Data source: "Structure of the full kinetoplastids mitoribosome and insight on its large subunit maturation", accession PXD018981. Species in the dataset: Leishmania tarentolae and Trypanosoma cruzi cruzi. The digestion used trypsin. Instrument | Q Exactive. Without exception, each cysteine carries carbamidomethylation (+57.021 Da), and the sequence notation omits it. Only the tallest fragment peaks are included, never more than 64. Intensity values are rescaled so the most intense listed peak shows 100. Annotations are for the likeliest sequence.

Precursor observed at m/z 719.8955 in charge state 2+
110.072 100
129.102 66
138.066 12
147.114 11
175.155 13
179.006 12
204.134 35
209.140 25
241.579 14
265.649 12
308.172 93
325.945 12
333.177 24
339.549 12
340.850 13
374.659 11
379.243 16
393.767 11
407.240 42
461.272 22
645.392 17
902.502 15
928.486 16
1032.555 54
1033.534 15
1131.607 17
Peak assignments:
110.072	Imm-H
129.102	y1-H2O
147.114	y1
204.134	y2
308.172	b3
333.177	y3
379.243	a4
407.240	b4
461.272	y4
645.392	y6
1032.555	y9
Interpretation: LGHVMQQALKEGK
Reliability: very high
Molecular formula: C62H107N19O18S
Theoretical neutral mass: 1437.7762 Da
Precursor error: +0.2 ppm
Share of listed intensity explained: 70%
Bond coverage: 7 of 12
Source protein: Uncharacterized protein (LtaPh_1507700, A0A640KDV4)
Residues: 353-365
Species: Leishmania tarentolae
Residues whose order the peaks leave open: L1-H3, M5-Q7, A8-L9